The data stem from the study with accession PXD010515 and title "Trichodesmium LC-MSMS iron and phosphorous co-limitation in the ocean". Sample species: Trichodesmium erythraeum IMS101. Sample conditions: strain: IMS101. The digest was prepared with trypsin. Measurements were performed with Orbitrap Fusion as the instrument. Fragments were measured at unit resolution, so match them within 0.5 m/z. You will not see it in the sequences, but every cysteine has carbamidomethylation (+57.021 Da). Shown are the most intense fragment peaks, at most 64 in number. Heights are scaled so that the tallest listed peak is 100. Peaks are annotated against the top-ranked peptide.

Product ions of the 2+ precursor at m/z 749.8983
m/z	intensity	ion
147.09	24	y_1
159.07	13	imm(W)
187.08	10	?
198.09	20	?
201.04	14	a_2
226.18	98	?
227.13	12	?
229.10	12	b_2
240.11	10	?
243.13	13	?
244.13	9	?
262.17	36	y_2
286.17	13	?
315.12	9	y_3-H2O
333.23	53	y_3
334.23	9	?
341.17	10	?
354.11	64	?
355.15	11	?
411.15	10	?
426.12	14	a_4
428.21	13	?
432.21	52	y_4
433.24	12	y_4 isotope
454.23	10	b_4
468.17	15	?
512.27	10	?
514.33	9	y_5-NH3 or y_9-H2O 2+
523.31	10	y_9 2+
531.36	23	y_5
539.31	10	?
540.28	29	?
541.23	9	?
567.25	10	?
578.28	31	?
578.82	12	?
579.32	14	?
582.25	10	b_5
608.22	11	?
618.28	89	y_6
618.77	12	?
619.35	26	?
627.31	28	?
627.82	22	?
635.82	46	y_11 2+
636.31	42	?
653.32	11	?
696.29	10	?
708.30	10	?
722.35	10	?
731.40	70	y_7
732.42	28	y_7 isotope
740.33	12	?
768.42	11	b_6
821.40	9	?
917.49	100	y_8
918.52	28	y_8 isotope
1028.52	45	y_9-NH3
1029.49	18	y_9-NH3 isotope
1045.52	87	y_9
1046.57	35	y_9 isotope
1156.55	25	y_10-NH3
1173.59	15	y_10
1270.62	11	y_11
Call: IDPQQWLSVVADK (confidence 99%)
Modified residues: none
Source protein: Pathogenesis related protein-like (Tery_2575, Q111Q2)
Taxon: Trichodesmium erythraeum
Order not fixed by the main ion series: I1-D2